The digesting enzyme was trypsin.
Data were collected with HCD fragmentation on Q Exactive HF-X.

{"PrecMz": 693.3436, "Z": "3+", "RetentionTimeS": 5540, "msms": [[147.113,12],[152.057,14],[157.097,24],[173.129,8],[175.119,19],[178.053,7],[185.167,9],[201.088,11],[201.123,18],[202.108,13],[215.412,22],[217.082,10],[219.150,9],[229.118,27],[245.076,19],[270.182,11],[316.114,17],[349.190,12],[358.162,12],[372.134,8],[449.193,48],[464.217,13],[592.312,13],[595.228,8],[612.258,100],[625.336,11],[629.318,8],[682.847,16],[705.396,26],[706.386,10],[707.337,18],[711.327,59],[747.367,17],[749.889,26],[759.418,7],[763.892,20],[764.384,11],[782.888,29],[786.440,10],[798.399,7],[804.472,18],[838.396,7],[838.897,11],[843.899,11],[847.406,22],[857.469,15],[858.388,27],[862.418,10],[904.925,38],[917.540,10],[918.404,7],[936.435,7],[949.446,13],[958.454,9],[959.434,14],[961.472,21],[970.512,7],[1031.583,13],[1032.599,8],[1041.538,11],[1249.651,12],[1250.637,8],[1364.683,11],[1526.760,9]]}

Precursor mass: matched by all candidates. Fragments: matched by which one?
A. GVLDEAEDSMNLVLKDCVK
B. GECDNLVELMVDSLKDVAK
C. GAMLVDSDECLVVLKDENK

Best fit: A
b and y ions that find a matching peak: 19 for A, 1 for B and 2 for C.

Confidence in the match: 0.99
Fragment annotation:
y1 147.113
b2 157.097
b3 270.182
DEA internal 316.114
y3 349.190
LDE internal 358.162
y4 464.217
y5 592.312
y11++ 625.336
y12++ 682.847
y6 705.396
y13++ 747.367
y14++ 782.888
y7-H2O 786.440
y7 804.472
y15-H2O++ 838.396
y15-NH3++ 838.897
y15++ 847.406
y16++ 904.925
y8 917.540
y17++ 961.472
y9 1031.583
y11 1249.651
y12 1364.683